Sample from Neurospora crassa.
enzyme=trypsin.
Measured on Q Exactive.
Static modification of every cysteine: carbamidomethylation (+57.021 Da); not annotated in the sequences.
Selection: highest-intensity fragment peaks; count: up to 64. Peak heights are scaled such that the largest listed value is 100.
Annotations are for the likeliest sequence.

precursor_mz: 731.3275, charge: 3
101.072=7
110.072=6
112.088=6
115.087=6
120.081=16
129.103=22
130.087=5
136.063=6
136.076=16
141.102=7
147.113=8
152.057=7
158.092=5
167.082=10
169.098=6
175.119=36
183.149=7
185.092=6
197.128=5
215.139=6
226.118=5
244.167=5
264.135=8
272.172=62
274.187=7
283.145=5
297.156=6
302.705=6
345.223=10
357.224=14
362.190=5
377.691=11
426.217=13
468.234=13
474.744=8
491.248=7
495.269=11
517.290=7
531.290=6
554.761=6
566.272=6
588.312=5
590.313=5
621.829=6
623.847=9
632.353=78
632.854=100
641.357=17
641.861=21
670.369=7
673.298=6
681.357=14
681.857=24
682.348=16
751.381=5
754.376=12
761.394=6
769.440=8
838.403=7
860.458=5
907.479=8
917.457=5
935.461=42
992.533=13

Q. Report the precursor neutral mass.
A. First m/z − 1.00728, then × 3: 2190.961 Da.

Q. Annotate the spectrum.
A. 175.119 y1 +R | 274.187 y2 +V | 345.223 y3 +A | 588.312 y5 +QD | 751.381 y6 +Y | 838.403 y7 +S | 935.461 y8 +P | 468.234 y8 2+ | 621.829 y11 2+ +PPI | 158.092 y1-NH3 | 917.457 y8-H2O | 491.248 b5-H3PO4 | 101.072 a2 | 110.072 immonium H | 112.088 immonium R-NH3 | 136.076 immonium Y

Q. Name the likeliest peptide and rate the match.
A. AGS(+79.97)HRPPS(+79.97)PPIPSYQDAVR, probability 99%

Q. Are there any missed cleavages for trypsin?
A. Missed sites: 0.

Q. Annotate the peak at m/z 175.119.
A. It is y1 at m/z 175.119: the last residue (R), charge 1+.

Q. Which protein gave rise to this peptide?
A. Protein ssh4 (ssh4, Q96UB6), residues 467 to 485.

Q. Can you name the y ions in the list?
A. y1, y2, y3, y5, y6, y7, y8 and y11.